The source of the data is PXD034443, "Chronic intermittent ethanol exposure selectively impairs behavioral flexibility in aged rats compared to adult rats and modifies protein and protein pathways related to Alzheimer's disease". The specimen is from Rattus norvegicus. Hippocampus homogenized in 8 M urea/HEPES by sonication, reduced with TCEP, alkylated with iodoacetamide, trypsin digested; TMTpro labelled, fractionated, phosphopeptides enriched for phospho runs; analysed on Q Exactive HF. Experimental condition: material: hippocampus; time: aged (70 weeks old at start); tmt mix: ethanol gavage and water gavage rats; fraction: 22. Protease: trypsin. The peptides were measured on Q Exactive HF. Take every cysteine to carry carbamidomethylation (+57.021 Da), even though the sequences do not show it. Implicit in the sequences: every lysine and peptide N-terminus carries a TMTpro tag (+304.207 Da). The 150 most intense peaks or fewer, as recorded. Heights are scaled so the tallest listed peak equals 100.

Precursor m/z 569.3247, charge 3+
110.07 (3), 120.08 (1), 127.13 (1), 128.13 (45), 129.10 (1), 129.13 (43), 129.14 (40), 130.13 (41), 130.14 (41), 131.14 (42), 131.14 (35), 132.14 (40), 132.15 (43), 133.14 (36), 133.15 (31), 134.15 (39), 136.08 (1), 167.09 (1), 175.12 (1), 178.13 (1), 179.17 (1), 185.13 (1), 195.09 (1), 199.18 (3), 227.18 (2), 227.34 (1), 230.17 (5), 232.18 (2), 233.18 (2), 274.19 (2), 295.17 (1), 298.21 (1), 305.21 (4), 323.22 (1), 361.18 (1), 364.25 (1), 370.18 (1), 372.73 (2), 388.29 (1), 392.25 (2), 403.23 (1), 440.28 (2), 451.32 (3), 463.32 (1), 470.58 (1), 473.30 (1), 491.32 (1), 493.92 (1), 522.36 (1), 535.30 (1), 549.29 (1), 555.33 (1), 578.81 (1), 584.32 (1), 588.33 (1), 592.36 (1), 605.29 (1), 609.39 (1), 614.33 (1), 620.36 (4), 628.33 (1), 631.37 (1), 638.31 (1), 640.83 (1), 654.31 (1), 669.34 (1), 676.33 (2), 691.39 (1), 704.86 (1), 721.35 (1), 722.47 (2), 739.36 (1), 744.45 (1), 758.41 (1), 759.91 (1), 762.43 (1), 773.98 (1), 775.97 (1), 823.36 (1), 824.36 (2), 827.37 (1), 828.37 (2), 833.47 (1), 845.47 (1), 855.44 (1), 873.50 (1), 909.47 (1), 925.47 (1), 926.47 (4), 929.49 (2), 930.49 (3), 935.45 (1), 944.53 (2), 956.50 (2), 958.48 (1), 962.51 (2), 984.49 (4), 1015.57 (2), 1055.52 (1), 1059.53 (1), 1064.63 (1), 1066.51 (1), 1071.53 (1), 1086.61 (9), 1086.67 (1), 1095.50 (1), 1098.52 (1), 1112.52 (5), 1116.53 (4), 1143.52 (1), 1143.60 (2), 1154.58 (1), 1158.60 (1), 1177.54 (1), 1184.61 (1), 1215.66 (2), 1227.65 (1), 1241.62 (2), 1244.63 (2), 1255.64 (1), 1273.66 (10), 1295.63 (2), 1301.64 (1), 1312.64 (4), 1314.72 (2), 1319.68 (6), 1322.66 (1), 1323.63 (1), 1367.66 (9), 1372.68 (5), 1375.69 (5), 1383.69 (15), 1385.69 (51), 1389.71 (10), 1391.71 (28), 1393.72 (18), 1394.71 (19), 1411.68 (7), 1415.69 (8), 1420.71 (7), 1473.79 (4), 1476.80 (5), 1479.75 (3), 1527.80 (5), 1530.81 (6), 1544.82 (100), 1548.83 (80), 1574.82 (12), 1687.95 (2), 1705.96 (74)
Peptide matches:
- SVEAAAELSAK + a sodium ion in place of a proton (+21.982 Da) (site open) (prob. 0.40)
Precursor neutral mass: 1704.952 Da
Labelled peaks: reporter (127.13) | reporter (128.13) | reporter (129.13) | reporter (129.14) | reporter (130.13) | reporter (130.14) | reporter (131.14) | reporter (131.14) | reporter (132.14) | reporter (132.15) | reporter (133.14) | reporter (133.15) | reporter (134.15) | whole tag (305.21) | a1 (364.25) | b1 (392.25) | y1 (451.32) | a2 (463.32) | b2-H2O (473.30) | b2 (491.32) | y2 (522.36) | y8-NH3++ (535.30) | a3 (592.36) | y3 (609.39) | b3 (620.36) | b4 (691.39) | y4 (722.47) | b5 (762.43) | b6 (833.47) | y5 (873.50) | y6 (944.53) | a7 (956.50) | b7 (984.49) | y7 (1015.57) | y8 (1086.61) | b9 (1184.61) | y9 (1215.66) | a10 (1227.65) | b10 (1255.64) | y10 (1314.72) | p (1705.96)